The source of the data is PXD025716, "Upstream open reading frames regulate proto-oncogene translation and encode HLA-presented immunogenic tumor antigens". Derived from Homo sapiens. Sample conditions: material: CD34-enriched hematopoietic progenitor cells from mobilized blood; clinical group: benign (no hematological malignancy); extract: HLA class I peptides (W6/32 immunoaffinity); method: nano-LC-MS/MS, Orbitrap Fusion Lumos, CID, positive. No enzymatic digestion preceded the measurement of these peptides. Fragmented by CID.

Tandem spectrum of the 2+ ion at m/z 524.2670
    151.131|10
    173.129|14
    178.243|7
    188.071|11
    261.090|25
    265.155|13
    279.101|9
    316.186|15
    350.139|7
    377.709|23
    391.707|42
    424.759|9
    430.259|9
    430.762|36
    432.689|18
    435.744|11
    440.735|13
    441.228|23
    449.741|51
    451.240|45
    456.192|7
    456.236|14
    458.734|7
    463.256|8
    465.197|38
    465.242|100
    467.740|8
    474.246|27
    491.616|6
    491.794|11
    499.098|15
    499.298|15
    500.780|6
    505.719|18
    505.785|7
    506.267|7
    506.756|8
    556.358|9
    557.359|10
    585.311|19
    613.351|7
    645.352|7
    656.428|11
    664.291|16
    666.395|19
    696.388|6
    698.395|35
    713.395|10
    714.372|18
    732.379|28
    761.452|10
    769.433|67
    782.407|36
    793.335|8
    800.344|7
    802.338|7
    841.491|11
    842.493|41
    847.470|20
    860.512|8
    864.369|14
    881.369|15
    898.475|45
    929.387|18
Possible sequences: {"SVRQNLAEM": 0.99}
PTMs: none
Molecular formula: C42H74N14O15S
Calculated mass: 1046.5179 Da
Precursor error: +1.5 ppm
Cleavages seen: 4 of 8
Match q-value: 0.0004
Protein: Nucleolar protein 16 (NOP16, Q9Y3C1)
Location: 48-56
Species: Homo sapiens
Fragment annotation:
  261.090 y2-H2O
  279.101 y2
  350.139 y3
  440.735 b8-H2O++
  441.228 b8-NH3++
  449.741 b8++
  585.311 b5
  698.395 b6
  769.433 b7
  898.475 b8